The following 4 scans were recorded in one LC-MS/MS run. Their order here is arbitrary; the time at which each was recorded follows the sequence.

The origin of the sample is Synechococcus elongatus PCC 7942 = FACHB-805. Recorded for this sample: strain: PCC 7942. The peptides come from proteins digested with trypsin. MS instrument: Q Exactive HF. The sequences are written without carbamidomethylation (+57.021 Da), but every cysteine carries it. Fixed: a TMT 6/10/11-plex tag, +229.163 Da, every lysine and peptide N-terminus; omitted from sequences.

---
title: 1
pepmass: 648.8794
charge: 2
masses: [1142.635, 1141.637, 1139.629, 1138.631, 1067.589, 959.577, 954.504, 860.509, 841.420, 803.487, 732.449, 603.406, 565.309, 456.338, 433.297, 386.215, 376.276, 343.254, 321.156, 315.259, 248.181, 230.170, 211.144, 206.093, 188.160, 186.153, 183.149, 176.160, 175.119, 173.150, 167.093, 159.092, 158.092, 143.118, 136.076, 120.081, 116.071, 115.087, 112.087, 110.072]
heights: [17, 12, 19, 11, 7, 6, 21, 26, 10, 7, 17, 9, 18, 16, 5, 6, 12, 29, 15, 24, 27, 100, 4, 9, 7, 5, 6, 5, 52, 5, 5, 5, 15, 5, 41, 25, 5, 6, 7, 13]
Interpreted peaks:
112.087,immonium R-NH3
120.081,immonium F
136.076,immonium Y
158.092,y1-NH3
175.119,y1
230.170,cleaved tag
315.259,a1
321.156,y2-NH3
343.254,b1
456.338,b2
565.309,y5
603.406,b3
732.449,b4
803.487,b5
841.420,y7
860.509,b6
954.504,y8
959.577,b7
Proposed sequence: ILFEAGVYR [99%]
RT (min): 65.3

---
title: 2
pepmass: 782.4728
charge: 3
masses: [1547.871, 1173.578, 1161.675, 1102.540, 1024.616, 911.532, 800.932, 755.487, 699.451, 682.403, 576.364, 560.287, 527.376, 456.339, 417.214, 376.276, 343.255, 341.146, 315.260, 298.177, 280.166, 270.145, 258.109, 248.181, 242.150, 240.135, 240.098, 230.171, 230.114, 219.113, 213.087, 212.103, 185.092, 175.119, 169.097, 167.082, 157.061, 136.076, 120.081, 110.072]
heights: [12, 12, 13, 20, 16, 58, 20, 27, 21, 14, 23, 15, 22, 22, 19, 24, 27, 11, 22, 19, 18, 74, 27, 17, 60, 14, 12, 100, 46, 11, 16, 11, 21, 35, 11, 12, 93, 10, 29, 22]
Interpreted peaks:
120.081,immonium F
230.171,cleaved tag
315.260,a1
343.255,b1
376.276,y1
456.339,b2
527.376,b3
576.364,y6++
682.403,y8++
755.487,b5
Proposed sequence: ILAIDINPDKAEFAK [99%]
RT (min): 73.8

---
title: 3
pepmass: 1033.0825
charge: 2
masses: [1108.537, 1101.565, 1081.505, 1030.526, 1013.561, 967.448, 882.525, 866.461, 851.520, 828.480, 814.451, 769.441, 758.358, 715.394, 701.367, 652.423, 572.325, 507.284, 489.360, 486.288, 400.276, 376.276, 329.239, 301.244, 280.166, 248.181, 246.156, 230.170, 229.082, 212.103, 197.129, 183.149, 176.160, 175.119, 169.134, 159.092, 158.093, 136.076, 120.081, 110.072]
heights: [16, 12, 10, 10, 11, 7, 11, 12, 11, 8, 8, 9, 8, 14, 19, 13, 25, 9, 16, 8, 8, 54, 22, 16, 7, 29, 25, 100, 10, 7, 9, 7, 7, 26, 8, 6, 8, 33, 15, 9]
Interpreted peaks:
136.076,immonium Y
230.170,cleaved tag
301.244,a1
329.239,b1
376.276,y1
400.276,b2
489.360,y2
572.325,b4
652.423,y3
701.367,b5
814.451,b6
851.520,y5
1030.526,b8
1101.565,b9
Proposed sequence: VAGDELSEAIAQYLK [99%]
RT (min): 94.3

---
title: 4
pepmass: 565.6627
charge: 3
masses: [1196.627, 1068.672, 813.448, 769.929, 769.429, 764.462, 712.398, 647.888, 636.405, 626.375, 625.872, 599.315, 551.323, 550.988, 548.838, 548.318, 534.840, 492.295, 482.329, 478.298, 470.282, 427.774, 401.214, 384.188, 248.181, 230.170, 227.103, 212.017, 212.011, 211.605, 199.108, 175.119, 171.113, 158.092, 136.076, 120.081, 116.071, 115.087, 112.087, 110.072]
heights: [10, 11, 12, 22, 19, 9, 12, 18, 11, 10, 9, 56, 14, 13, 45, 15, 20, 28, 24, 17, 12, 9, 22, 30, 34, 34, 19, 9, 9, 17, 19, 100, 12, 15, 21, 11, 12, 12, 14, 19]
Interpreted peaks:
112.087,immonium R-NH3
158.092,y1-NH3
171.113,internal PT-CO
175.119,y1
199.108,internal PT
227.103,internal PE
230.170,cleaved tag
384.188,y3-NH3
401.214,y3
482.329,b2-NH3
492.295,b7++
548.838,b8++
599.315,y5
636.405,b4-NH3
647.888,b10++
712.398,y6
764.462,b5-NH3
813.448,y7
1196.627,y11
Proposed sequence: LRPGQTTLPTPER [99%]
RT (min): 31.2